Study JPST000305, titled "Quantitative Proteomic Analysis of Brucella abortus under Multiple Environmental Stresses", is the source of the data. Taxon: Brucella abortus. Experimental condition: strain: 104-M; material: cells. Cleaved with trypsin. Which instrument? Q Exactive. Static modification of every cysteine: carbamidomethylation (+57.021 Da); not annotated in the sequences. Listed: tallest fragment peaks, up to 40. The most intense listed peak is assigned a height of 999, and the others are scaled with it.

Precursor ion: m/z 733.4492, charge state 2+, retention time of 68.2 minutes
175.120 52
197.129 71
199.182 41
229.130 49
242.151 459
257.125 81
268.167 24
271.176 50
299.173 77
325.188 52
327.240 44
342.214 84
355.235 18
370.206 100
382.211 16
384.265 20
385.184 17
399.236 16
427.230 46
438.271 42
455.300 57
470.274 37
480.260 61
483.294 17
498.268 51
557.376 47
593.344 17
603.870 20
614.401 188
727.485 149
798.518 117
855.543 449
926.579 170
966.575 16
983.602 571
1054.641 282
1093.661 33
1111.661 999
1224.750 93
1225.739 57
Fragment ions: 175.120: y1; 557.376: y5; 614.401: y6; 727.485: y7; 798.518: y8; 855.543: y9; 926.579: y10; 983.602: y11; 1054.641: y12; 1111.661: y13; 1224.750: y14; 242.151: b3; 355.235: b4; 483.294: b6; 966.575: y11-NH3; 593.344: b8-H2O; 327.240: a4; 455.300: a6; 257.125: internal GAGA; 299.173: internal IGAG
Putative peptide: GALIGAGAGALGGLLVR
Estimated confidence: 99%
Lower-ranked matches: none in contention
Modified residues: none | Formula: C65H116N20O18 | Monoisotopic mass: 1464.8776 Da | Error: +4.2 ppm | From protein: Lipoprotein, hypothetical (BruAb1_0754, Q57E09) | Position in protein: 43-59 | Taxon: Brucella abortus | Stretches of unproven order: G1-L3, G13-V16